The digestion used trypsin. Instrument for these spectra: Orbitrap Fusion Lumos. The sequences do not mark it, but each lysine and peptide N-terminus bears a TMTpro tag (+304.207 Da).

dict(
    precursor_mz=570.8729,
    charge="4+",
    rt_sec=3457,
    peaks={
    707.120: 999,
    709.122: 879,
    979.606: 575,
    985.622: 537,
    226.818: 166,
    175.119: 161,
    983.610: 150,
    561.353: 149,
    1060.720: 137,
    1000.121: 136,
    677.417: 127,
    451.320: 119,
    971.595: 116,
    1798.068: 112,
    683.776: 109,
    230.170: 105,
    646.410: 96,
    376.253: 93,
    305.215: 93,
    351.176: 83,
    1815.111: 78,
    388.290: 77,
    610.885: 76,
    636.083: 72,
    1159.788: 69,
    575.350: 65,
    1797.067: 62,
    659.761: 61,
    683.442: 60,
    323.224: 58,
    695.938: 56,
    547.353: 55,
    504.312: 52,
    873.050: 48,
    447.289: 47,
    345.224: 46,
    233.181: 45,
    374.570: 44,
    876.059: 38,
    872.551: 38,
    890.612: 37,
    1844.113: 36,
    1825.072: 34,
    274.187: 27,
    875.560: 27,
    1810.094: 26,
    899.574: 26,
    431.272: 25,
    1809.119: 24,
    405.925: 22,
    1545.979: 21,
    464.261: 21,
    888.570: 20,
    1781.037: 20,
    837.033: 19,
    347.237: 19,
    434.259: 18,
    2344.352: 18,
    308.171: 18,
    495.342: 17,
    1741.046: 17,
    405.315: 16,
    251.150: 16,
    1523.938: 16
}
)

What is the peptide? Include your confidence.
  AAGANKVAVIKAVR: near certain

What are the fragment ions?
175.119 y1 | 274.187 y2 | 345.224 y3 | 890.612 y5 | 495.342 y6++ | 1060.720 y7 | 1159.788 y8 | 376.253 b1 | 447.289 b2 | 504.312 b3 | 575.350 b4 | 561.353 b6++ | 610.885 b7++ | 646.410 b8++ | 695.938 b9++ | 547.353 a4 | 305.215 tag ion

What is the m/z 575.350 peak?
What appears at m/z 575.350 is b4, namely the first 4 residues (AAGA), charge 1+.

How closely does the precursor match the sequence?
Referenced to the computed m/z of 570.8729, the error is +0.1 ppm.